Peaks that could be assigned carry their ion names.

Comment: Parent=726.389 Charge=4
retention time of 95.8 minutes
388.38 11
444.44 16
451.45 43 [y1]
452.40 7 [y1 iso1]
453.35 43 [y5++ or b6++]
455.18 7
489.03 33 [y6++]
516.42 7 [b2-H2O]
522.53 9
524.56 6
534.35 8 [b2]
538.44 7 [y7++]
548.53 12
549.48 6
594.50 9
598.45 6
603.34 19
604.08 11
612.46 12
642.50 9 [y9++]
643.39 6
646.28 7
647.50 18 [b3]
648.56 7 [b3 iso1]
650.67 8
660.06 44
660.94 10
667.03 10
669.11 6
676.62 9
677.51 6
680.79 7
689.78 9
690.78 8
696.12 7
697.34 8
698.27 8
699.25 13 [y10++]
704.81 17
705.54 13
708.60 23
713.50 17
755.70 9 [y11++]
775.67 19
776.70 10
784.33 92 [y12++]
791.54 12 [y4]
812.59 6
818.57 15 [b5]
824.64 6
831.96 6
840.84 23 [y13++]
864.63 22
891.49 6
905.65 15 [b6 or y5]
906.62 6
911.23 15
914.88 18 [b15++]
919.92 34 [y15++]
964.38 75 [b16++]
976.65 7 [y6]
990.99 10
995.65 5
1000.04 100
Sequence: [+304.2071]-QTIGNSC[+57.0215]GTIGLIHAVANN[-17.0265]QDK[+304.2071]
ID confidence: doubtful, 30%
Lower-ranked matches: [+304.2071]-QTIGNSC[+57.0215]GTIGLIHAVANNQ[-17.0265]DK[+304.2071], doubtful, 25%; [+304.2071]-QTIGNSC[+57.0215]GTIGLIHAVAN[-17.0265]NQDK[+304.2071], doubtful, 15%
The peaks do not settle the modification site.

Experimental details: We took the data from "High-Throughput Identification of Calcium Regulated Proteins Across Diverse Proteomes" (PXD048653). The origin of the sample is Homo sapiens. Proteome integral solubility alteration (PISA) thermal stability assays were used to find proteins whose thermostability changes with calcium, across human cell lysate, yeast lysate and mouse mitochondria. In these runs, HEK293T lysates treated with EGTA, calcium, magnesium or calcium plus magnesium were heated over a 42-62 °C gradient, and the soluble fractions were TMTpro-multiplexed and fractionated. Conditions of this sample: strain: HEK293T; material: cell lysate, soluble fraction after heating; treatment: thermal gradient 42-62 °C (PISA). Digestion protease: trypsin. Instrument used: Orbitrap Eclipse. Fragmentation used: CID. Fragments were measured at unit resolution, so match them within 0.5 m/z.